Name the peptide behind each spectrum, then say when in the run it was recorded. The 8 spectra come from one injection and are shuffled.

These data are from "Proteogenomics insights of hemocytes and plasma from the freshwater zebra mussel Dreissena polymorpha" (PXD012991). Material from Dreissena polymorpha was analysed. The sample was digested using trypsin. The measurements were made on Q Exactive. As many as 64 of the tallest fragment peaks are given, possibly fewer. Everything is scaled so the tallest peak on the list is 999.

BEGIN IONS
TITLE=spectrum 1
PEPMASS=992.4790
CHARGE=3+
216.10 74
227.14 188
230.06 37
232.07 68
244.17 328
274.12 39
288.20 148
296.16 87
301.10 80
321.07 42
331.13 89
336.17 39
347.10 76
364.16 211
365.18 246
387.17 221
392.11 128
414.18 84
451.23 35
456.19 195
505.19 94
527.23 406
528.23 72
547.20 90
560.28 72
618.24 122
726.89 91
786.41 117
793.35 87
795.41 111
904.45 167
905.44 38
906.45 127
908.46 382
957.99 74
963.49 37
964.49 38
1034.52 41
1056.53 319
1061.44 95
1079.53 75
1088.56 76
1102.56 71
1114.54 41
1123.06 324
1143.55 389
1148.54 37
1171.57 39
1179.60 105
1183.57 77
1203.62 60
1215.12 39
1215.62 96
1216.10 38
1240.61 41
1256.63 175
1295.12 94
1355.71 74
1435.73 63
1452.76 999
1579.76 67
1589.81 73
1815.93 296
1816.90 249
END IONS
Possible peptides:
1. [+42.0106]-ALC[+57.0215]C[+57.0215]AISNEVPEHPVISPNSGHIFER (confidence 99%)
Peak assignments: y3 (451.23), y9 (1056.53), y10 (1143.55), y11 (1256.63), y12 (1355.71), y13 (1452.76), y13²⁺ (726.89), y14 (1589.81), y14²⁺ (795.41), y16 (1815.93), y16²⁺ (908.46), y17²⁺ (957.99), y19²⁺ (1079.53), y20²⁺ (1123.06), y21²⁺ (1179.60), y22²⁺ (1215.12), y23²⁺ (1295.12), b2 (227.14), b3 (387.17), b4 (547.20), b5 (618.24), b9 (1061.44), y13-NH3 (1435.73), y14-H2O²⁺ (786.41), y20-NH3²⁺ (1114.54), internal-C[+57.0215]A (232.07), internal-LC[+57.0215] (274.12), internal-C[+57.0215]C[+57.0215] (321.07), internal-SNE (331.13), internal-PEH (364.16), internal-C[+57.0215]C[+57.0215]A (392.11), internal-LC[+57.0215]C[+57.0215]A (505.19), internal-PEHPV (560.28), y22²⁺ isotope (1215.62)
tR = 73.3 min

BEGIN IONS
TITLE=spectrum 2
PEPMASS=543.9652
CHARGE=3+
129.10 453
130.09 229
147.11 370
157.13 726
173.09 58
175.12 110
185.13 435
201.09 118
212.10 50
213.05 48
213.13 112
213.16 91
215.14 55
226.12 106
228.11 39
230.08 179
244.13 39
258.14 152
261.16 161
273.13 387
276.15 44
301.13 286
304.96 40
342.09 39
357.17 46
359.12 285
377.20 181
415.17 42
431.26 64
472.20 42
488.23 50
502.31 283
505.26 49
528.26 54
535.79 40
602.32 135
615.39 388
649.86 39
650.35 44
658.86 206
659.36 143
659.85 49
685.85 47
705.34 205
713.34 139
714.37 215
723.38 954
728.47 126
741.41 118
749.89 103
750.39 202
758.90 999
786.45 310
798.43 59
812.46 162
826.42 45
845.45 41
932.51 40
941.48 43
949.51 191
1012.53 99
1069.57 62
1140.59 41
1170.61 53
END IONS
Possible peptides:
1. LAEIDRVKAEQTEK (confidence 99%)
Peak assignments: y1 (147.11), y2 (276.15), y3 (377.20), y4 (505.26), y6 (705.34), y8 (932.51), y10²⁺ (602.32), y11²⁺ (658.86), y12²⁺ (723.38), y13²⁺ (758.90), b2 (185.13), y1-H2O (129.10), y1-NH3 (130.09), y2-H2O (258.14), y4-NH3 (488.23), y4-H2O²⁺ (244.13), y11-H2O²⁺ (649.86), y11-NH3²⁺ (650.35), y12-H2O²⁺ (714.37), y13-H2O²⁺ (749.89), y13-NH3²⁺ (750.39), a2 (157.13), internal-AE-CO (173.09), internal-AE (201.09)
tR = 26.2 min

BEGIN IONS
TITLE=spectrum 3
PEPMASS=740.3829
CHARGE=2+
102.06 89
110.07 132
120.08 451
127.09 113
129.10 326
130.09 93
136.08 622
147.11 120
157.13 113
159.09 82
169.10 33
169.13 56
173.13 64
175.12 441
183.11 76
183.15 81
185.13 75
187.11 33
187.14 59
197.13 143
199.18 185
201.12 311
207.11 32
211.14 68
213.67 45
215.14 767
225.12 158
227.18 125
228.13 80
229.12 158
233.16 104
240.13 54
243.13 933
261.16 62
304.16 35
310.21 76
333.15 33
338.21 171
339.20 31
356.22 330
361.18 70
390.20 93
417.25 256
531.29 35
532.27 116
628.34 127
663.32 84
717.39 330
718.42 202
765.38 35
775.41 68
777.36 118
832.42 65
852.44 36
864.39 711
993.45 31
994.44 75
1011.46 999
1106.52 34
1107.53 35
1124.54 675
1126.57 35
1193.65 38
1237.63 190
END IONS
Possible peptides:
1. ELILFSNMDLER (confidence 99%)
Peak assignments: y1 (175.12), y2 (304.16), y3 (417.25), y4 (532.27), y5 (663.32), y6 (777.36), y7 (864.39), y8 (1011.46), y9 (1124.54), y10 (1237.63), b2 (243.13), b3 (356.22), y8-H2O (993.45), y8-NH3 (994.44), y9-H2O (1106.52), b2-H2O (225.12), b3-H2O (338.21), a1 (102.06), a2 (215.14), internal-LI-CO (199.18), internal-DL-CO (201.12), internal-LI (227.18), internal-DL (229.12), internal-LF-CO (233.16), internal-LF (261.16), immonium F (120.08), y9-H2O isotope (1107.53)
tR = 80.0 min

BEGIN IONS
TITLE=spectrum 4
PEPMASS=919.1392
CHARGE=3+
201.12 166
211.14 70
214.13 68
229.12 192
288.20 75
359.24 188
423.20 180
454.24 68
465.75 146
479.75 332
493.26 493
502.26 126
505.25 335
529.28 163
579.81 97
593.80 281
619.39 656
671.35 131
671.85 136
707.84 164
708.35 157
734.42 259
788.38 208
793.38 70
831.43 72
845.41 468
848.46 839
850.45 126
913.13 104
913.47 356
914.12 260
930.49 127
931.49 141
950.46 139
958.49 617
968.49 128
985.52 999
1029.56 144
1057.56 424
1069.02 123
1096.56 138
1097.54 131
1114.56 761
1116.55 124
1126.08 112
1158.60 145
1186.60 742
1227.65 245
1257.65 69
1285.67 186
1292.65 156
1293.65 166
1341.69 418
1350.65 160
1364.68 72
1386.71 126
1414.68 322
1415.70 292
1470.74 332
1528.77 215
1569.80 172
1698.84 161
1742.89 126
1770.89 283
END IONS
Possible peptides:
1. GRQYPWGIVEVENLEHNDFLALR (confidence 99%)
Peak assignments: y2 (288.20), y3 (359.24), y5 (619.39), y6 (734.42), y7 (848.46), y8 (985.52), y8²⁺ (493.26), y9 (1114.56), y10 (1227.65), y11 (1341.69), y11²⁺ (671.35), y12 (1470.74), y13 (1569.80), y14 (1698.84), y19²⁺ (1126.08), b2 (214.13), b4 (505.25), b6 (788.38), b7 (845.41), b7²⁺ (423.20), b8 (958.49), b8²⁺ (479.75), b9 (1057.56), b9²⁺ (529.28), b10 (1186.60), b10²⁺ (593.80), b11 (1285.67), b13 (1528.77), b15 (1770.89), b18²⁺ (1069.02), y7-NH3 (831.43), y8-NH3 (968.49), y9-H2O (1096.56), y9-NH3 (1097.54), a8 (930.49), a9 (1029.56), a10 (1158.60), a15 (1742.89), p-H2O³⁺ (913.13), p-NH3³⁺ (913.47), internal-VE-CO (201.12), internal-VE (229.12), internal-PWGI (454.24), a8 isotope (931.49)
tR = 78.5 min

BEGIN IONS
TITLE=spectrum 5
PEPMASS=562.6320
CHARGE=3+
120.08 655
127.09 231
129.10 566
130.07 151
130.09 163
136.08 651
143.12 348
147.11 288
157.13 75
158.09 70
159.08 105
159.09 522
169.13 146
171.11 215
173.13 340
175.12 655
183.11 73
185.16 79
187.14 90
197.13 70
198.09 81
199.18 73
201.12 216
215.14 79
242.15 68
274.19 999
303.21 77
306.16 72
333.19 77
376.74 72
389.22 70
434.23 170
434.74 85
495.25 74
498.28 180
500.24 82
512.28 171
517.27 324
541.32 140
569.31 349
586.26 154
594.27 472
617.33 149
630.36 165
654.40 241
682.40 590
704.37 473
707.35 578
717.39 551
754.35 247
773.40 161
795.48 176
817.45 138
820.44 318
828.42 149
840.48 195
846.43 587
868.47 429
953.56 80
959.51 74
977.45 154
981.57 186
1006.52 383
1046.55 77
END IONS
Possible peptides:
1. GLQNVQSIESLQDVR (confidence 99%)
Peak assignments: y1 (175.12), y2 (274.19), y3 (389.22), y4 (517.27), y5 (630.36), y6 (717.39), y7 (846.43), y8 (959.51), y9 (1046.55), b2 (171.11), b5 (512.28), y1-NH3 (158.09), y4-NH3 (500.24), y7-H2O (828.42), b5-NH3 (495.25), a2 (143.12)
tR = 61.4 min

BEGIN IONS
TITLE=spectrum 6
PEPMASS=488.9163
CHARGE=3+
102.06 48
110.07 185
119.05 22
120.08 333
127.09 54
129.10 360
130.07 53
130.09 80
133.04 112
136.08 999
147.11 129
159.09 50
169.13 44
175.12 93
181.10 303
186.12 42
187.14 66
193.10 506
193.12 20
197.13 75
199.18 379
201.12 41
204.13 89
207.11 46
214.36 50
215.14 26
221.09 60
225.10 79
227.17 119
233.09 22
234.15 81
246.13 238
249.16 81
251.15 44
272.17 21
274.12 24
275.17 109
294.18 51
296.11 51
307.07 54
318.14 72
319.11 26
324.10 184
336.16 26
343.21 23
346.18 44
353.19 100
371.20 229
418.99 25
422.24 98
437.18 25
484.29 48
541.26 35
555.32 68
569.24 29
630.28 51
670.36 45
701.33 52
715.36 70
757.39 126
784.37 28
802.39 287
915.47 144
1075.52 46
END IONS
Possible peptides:
1. LLYC[+57.0215]ISC[+57.0215]AIHSK (confidence 99%)
Peak assignments: y1 (147.11), y2 (234.15), y3 (371.20), y4 (484.29), y5 (555.32), y6 (715.36), y7 (802.39), y8 (915.47), y9 (1075.52), b2 (227.17), y1-H2O (129.10), y1-NH3 (130.09), y3-H2O (353.19), y7-H2O (784.37), a2 (199.18), internal-IS (201.12), internal-HS (225.10), internal-C[+57.0215]I-CO (246.13), internal-IH (251.15), internal-C[+57.0215]I (274.12), internal-YC[+57.0215]-CO (296.11), internal-SC[+57.0215]A (319.11), internal-YC[+57.0215] (324.10), internal-LYC[+57.0215] (437.18), immonium H (110.07), immonium C(cam) (133.04), immonium Y (136.08)
tR = 50.9 min

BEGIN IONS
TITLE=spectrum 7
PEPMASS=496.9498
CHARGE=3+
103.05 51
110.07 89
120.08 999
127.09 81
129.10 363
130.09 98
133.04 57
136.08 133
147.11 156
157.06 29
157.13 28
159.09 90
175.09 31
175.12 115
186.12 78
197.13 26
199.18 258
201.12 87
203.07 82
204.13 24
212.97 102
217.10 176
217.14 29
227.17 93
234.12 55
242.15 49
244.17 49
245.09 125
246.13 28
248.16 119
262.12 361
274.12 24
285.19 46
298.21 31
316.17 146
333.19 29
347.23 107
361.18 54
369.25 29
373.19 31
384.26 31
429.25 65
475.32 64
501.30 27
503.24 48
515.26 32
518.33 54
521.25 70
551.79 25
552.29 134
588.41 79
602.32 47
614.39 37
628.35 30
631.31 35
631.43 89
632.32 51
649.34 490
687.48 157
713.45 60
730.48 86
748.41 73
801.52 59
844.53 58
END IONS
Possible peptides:
1. LLAAVC[+57.0215]LVPPNGHK (confidence 99%)
Peak assignments: y1 (147.11), y5 (552.29), y6 (649.34), y7 (748.41), b2 (227.17), b3 (298.21), b4 (369.25), b6 (628.35), y1-H2O (129.10), y1-NH3 (130.09), y6-NH3 (632.32), a2 (199.18), internal-AAV (242.15), internal-VC[+57.0215]L (373.19), internal-PPNGH (503.24), immonium H (110.07), immonium C(cam) (133.04)
tR = 54.0 min

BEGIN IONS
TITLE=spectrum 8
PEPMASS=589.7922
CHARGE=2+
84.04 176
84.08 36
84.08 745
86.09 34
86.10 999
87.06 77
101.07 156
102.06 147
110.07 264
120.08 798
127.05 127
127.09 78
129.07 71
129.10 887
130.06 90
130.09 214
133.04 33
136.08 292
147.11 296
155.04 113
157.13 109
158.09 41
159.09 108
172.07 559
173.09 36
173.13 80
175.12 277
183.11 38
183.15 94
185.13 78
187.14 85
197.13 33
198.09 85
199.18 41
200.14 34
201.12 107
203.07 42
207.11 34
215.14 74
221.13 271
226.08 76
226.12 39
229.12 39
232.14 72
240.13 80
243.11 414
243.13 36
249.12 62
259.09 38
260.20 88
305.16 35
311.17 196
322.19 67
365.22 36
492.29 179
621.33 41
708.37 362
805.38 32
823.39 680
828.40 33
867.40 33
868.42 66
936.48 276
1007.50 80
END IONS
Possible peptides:
1. GNALDSEGIFR (confidence 99%)
Peak assignments: y1 (175.12), y2 (322.19), y4 (492.29), y5 (621.33), y5²⁺ (311.17), y6 (708.37), y7 (823.39), y8 (936.48), b2 (172.07), b3 (243.11), y1-NH3 (158.09), y2-NH3 (305.16), y7-H2O (805.38), b2-NH3 (155.04), b3-NH3 (226.08), internal-AL-CO (157.13), internal-AL (185.13), internal-LD-CO (201.12), internal-DS (203.07), internal-LD (229.12), immonium E-H2O (84.04), immonium L/I (86.10), immonium N (87.06), immonium E (102.06), immonium F (120.08)
tR = 56.1 min